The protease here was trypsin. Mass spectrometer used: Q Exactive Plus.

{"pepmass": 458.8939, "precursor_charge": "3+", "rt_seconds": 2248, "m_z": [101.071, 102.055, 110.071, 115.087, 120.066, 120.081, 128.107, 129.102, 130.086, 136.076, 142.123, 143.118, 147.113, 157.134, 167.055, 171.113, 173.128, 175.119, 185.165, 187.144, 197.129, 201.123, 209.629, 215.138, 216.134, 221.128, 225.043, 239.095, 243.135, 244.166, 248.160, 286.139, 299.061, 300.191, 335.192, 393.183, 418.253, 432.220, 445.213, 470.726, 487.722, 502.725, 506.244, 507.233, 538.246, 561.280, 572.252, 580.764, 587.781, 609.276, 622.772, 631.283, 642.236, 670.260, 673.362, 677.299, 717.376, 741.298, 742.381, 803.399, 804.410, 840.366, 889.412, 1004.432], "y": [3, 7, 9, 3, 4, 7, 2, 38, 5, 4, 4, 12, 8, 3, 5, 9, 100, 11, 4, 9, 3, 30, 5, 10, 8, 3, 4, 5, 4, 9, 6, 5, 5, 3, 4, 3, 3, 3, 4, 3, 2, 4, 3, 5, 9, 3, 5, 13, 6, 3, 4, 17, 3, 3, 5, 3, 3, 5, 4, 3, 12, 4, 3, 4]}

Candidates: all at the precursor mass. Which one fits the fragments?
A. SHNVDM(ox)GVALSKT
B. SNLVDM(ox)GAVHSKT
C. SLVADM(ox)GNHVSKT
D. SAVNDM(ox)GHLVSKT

SLVADM(ox)GNHVSKT, choice C.

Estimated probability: 0.99
Peak labels: 102.055 y_1-H2O+, 110.071 immonium H, 120.066 y_1+, 143.118 int(VA-CO), 171.113 int(VA), 173.128 a_2+, 201.123 b_2+, 216.134 int(SK), 248.160 y_2+, 286.139 int(VAD), 300.191 b_3+, 335.192 y_3+, 445.213 y_8++, 470.726 y_9-CH4SO++, 502.725 y_9++, 506.244 y_10-CH4SO++, 538.246 y_10++, 587.781 y_11++, 742.381 y_7+, 889.412 y_8+, 1004.432 y_9+